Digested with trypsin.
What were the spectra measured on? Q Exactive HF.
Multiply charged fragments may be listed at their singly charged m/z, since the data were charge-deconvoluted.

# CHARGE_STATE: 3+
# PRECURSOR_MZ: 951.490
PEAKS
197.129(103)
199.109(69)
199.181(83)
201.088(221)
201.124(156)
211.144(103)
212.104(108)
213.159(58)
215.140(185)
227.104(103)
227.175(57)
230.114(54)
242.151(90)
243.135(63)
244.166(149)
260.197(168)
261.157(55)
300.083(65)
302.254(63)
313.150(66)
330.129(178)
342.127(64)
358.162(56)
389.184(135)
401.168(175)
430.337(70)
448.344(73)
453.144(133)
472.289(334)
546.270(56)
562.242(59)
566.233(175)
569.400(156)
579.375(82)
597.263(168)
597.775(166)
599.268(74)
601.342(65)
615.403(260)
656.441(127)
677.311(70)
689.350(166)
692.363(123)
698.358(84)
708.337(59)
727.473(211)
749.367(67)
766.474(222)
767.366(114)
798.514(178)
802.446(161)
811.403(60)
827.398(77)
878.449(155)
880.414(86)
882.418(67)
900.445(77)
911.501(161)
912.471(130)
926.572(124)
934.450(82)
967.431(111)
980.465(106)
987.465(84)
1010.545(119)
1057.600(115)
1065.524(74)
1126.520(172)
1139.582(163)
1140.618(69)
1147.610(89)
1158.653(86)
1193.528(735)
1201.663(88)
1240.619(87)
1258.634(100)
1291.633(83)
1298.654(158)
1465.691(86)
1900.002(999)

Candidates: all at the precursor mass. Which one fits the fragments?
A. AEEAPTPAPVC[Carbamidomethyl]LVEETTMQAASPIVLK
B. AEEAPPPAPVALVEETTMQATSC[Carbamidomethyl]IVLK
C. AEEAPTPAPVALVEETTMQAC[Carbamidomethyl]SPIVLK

Choice A, AEEAPTPAPVC[Carbamidomethyl]LVEETTMQAASPIVLK.

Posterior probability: 90%
Annotated peaks:
b2: 201.088
y7: 727.473
b3: 330.129
y8: 798.514
b4: 401.168
y2: 260.197
y5: 569.400
y6: 656.441
y9: 926.572
y10: 1057.600
b8: 767.366
y11: 1158.653
b6: 599.268